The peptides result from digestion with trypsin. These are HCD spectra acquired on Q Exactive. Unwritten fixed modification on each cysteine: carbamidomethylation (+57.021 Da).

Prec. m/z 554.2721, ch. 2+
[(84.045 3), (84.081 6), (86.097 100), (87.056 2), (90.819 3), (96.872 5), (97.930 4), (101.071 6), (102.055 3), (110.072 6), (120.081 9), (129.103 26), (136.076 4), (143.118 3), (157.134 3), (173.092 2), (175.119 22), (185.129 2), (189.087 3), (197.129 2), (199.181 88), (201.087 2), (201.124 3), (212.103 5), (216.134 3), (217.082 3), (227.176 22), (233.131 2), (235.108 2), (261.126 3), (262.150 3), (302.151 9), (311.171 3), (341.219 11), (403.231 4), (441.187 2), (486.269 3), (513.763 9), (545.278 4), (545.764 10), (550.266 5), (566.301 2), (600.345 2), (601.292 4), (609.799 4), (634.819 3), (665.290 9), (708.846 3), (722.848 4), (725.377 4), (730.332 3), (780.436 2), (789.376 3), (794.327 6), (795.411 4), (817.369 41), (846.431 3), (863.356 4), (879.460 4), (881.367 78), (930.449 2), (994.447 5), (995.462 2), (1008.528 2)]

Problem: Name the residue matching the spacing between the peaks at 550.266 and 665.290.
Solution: Peak-to-peak difference 115.024; matches aspartate (D), residue mass 115.027.

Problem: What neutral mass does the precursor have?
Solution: It comes to 1106.530 Da, via (m/z − 1.00728) × 2.

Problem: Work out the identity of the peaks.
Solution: y1 +R (175.12), y3 +LD (403.23), y4 +M(ox) (550.27), y5 +D (665.29), y6 +E (794.33), y7 +S (881.37), y7^2 (441.19), y8 +I (994.45), b2 +LI (227.18), y4-64 (486.27), y5-64 (601.29), y6-64 (730.33), y7-64 (817.37), y7-18 (863.36), y8-64 (930.45), a2 (199.18), precursor-17^2 (545.76), int. SE-28 (189.09), int. IS (201.12), int. SE (217.08), int. M(ox)L-28 (233.13), int. M(ox)L (261.13), imm. E-18 (84.05), imm. L/I (86.10), imm. E (102.06)

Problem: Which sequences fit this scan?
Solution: {"LISEDM(ox)LDR": "99%"}

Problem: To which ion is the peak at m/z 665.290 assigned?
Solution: The ion y5 accounts for m/z 665.290: the last 5 residues (DMLDR), charge 1+.

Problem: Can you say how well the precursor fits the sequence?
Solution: Theoretical m/z 554.2712; mass error +1.7 ppm.

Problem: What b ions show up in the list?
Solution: b2.

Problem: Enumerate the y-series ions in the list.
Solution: y1, y3, y4, y5, y6, y7 and y8.